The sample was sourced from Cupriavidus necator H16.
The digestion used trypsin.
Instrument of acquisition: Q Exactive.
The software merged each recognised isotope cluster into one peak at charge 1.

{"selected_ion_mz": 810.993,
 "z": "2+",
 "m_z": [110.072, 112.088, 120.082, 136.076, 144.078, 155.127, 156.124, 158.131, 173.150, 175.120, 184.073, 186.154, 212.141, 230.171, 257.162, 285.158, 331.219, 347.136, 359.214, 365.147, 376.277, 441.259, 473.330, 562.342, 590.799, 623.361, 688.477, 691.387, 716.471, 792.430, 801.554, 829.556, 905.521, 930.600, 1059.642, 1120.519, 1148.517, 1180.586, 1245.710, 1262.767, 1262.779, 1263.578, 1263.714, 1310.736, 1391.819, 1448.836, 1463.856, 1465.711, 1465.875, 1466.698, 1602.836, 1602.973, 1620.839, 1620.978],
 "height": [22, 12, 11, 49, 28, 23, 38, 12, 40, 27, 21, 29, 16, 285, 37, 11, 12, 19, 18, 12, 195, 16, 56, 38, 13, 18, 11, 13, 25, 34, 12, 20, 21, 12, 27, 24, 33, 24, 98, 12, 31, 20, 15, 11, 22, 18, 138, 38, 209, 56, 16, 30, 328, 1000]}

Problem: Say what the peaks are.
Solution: 376.277 [y1 +K[+229.1629]]; 562.342 [y3 +AD]; 691.387 [y4 +E]; 792.430 [y5 +T]; 905.521 [y6 +L]; 1262.767 [y7 +K[+229.1629]]; 359.214 [b1 +[+229.1629]-E]; 716.471 [b2 +K[+229.1629]]; 829.556 [b3 +L]; 930.600 [b4 +T]; 1059.642 [b5 +E]; 1245.710 [b7 +AD]; 623.361 [b7^2]; 331.219 [a1]; 688.477 [a2]; 801.554 [a3]; 1620.978 [precursor]; 230.171 [whole tag]

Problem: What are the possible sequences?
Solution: [+229.1629]-EK[+229.1629]LTEADK[+229.1629] (0.99)

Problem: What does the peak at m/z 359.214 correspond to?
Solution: The peak at m/z 359.214 is the ion b1, which here means the first residue (E), charge 1+.

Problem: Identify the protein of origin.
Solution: 3-Hydroxyacyl-CoA dehydrogenase (paaH1, Q0KEY8), residues 57 to 64.

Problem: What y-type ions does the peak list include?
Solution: y1, y3, y4, y5, y6 and y7.

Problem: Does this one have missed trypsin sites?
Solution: Yes: after K2 (1 in all).